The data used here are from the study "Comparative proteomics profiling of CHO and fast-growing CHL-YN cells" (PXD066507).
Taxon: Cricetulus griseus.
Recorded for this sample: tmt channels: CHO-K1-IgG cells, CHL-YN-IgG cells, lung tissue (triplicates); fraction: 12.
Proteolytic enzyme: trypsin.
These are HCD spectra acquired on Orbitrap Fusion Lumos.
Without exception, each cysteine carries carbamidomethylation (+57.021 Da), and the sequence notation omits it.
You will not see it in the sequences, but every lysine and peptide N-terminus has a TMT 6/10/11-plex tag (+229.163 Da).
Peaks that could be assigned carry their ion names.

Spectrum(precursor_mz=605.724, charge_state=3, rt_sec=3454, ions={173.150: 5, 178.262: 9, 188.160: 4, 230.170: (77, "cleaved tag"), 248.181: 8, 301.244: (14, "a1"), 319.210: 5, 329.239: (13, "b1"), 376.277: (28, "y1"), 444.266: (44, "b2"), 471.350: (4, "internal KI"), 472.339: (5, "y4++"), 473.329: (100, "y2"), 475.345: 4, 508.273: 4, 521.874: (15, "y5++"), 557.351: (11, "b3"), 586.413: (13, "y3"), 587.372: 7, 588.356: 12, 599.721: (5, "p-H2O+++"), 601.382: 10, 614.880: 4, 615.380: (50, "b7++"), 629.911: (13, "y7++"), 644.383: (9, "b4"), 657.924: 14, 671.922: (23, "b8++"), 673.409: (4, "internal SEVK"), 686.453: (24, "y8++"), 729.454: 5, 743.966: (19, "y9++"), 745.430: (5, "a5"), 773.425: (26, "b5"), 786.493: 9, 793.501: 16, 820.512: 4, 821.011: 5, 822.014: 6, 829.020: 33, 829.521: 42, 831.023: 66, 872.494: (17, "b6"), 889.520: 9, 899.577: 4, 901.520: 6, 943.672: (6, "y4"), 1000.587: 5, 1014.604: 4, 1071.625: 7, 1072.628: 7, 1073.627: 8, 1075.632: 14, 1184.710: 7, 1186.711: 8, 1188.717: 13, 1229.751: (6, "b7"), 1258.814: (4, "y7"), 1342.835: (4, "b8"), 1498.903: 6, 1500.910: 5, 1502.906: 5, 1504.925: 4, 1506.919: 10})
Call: VDISEVKIPK, firm, 99%
PTMs: only the fixed ones
Matched intensity: 58%
Backbone bonds with an ion: 9 of 9
Precursor neutral mass: 1814.150 Da
Residues whose order the peaks leave open: none